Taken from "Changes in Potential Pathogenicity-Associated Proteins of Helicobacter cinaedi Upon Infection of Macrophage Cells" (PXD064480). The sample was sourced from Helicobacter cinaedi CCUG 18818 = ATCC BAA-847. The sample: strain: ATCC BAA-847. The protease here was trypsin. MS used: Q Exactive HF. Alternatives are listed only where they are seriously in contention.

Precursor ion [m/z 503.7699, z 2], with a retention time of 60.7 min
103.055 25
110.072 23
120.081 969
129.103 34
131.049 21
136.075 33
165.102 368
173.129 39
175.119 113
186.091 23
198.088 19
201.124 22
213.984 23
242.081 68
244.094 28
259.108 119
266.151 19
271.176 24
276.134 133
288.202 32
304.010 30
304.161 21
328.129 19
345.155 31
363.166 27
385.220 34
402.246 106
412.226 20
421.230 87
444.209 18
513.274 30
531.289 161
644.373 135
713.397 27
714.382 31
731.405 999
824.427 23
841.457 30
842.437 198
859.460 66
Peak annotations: {"y1": 175.12, "y2": 288.20, "y3": 402.25, "y4": 531.29, "y4^2": 266.15, "y5": 644.37, "y6": 731.41, "y7": 859.46, "b2": 276.13, "b3": 363.17, "y2-NH3": 271.18, "y3-NH3": 385.22, "y4-H2O": 513.27, "y6-H2O": 713.40, "y6-NH3": 714.38, "y7-H2O": 841.46, "y7-NH3": 842.44, "y7-H2O^2": 421.23, "b2-NH3": 259.11, "b3-H2O": 345.16, "SI-CO internal": 173.13, "SI internal": 201.12, "EN internal": 244.09, "SIEN internal": 444.21, "F immonium": 120.08}
Proposed peptide: FQSIENLR
Match probability: 0.99
Precursor mass error: +0.9 ppm; Share of listed intensity explained: 82%; Protein's organism: Helicobacter cinaedi; Order not shown by the fragments: none